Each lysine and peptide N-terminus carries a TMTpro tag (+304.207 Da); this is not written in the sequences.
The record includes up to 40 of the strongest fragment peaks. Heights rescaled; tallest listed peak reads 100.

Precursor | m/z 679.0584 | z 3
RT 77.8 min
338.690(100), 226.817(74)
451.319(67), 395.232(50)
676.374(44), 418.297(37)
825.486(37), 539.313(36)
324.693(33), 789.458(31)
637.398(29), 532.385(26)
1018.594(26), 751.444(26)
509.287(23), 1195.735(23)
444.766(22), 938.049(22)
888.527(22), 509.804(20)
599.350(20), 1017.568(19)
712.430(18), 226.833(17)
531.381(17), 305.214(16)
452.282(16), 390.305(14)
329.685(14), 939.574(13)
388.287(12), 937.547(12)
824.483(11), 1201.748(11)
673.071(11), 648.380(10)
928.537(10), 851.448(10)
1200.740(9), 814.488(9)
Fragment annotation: 451.319 (y1+), 637.398 (y2+), 751.444 (y3+), 1018.594 (y6+), 509.804 (y6++), 452.282 (b1+), 539.313 (b2+), 676.374 (b3+), 338.690 (b3++), 789.458 (b4+), 395.232 (b4++), 888.527 (b5+), 444.766 (b5++), 1017.568 (b6+), 509.287 (b6++), 329.685 (b3-H2O++), 648.380 (a3+), 305.214 (cleaved tag)
Proposed sequence: FSHLVEPGLNWK, 0.99
Formula: C84[13C]14H149N19[15N]4O23
Calculated monoisotopic mass: 2034.1548 Da
Error: -0.7 ppm
Matched intensity: 56%
Cleavages seen: 9 of 11
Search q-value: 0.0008
Precursor neutral mass: 2034.153 Da
Order not fixed by the main ion series: P7-L9

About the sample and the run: Digestion protease: trypsin. Acquisition instrument: Orbitrap Fusion Lumos.